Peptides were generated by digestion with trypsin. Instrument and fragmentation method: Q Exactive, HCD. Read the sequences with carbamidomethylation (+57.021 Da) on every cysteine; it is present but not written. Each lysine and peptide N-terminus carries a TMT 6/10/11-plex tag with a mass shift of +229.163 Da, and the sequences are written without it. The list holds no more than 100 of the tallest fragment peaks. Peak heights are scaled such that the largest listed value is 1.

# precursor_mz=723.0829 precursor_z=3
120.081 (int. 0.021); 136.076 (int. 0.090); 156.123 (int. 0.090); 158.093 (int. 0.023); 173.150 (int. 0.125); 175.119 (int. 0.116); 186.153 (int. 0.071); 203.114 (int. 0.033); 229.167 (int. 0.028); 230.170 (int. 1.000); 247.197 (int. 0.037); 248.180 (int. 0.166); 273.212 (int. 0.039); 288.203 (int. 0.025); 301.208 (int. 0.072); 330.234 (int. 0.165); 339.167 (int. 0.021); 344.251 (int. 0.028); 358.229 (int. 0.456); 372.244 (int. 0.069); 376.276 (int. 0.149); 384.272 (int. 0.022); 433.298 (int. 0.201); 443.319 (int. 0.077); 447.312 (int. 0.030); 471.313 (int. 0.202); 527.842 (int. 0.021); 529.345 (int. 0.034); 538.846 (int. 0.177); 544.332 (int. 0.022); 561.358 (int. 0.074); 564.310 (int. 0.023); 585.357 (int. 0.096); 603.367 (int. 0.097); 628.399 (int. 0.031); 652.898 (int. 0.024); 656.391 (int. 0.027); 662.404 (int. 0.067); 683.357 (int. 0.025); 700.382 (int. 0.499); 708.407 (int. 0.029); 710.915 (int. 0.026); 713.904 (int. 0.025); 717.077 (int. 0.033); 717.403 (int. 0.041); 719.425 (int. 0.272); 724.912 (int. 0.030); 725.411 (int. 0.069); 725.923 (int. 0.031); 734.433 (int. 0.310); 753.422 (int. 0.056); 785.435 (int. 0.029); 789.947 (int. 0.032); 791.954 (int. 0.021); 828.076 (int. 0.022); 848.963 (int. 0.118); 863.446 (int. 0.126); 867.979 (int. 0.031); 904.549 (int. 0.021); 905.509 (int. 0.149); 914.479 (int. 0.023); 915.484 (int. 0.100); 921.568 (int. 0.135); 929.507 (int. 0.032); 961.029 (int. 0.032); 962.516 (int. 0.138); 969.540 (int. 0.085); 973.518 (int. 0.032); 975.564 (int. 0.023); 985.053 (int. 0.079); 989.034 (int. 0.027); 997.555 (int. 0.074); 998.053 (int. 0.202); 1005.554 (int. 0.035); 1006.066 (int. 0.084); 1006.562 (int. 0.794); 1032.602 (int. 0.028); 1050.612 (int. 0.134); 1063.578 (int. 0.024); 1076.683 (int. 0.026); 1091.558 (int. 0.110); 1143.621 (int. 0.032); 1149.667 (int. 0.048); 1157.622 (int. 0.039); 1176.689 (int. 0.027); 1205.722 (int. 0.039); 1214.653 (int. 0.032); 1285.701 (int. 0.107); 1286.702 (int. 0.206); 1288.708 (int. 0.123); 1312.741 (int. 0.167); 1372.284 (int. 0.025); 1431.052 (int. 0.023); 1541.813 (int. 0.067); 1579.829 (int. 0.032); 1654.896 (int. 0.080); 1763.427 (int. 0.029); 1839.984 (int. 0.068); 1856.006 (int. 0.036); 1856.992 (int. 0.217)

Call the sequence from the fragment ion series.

With a charge of 3+, the precursor at m/z 723.0829 amounts to 2166.227 Da as a neutral molecule.

Start at 19.018 (water plus a proton) and follow the y series from the C-terminus:
y1 376.276: +357.258 = K(+229.16)
y2 433.298: +57.022 = G
y3 561.358: +128.060 = Q
y4 662.404: +101.046 = T
y5 719.425: +57.021 = G
y6 1076.683: +357.258 = K(+229.16)
y7 1205.722: +129.039 = E
Last y ion to whole peptide (MH+): 961.51 = residues left unassigned

b fragments, read from the N-terminus, starting with one proton (1.007):
b1 358.229: +357.222 = Q with the terminal +229.16
b2 471.313: +113.084 = L/I
b3 585.357: +114.044 = N
b4 700.382: +115.025 = D
b5 863.446: +163.064 = Y
b6 962.516: +99.070 = V
b7 1091.558: +129.042 = E

So the match is QINDYVEKGTQGK, and its mass works out to 2166.225 Da. Note that the steps do not separate L from I.

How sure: high, 99%
Peak assignments:
- Imm-Y, 136.08
- tag ion, 230.17
- a1, 330.23
- b1, 358.23
- y1, 376.28
- y2, 433.30
- a2, 443.32
- b2, 471.31
- y6++, 538.85
- y3-NH3, 544.33
- y3, 561.36
- b3, 585.36
- y7++, 603.37
- y8++, 652.90
- y4, 662.40
- b4-NH3, 683.36
- b4, 700.38
- precursor-H2O+++, 717.08
- precursor-NH3+++, 717.40
- y5, 719.43
- b8++, 724.91
- y9-NH3++, 725.92
- y9++, 734.43
- b9++, 753.42
- y11++, 848.96
- b5, 863.45
- b11++, 867.98
- y12++, 905.51
- b6, 962.52
- y6, 1076.68
- b7, 1091.56
- y7, 1205.72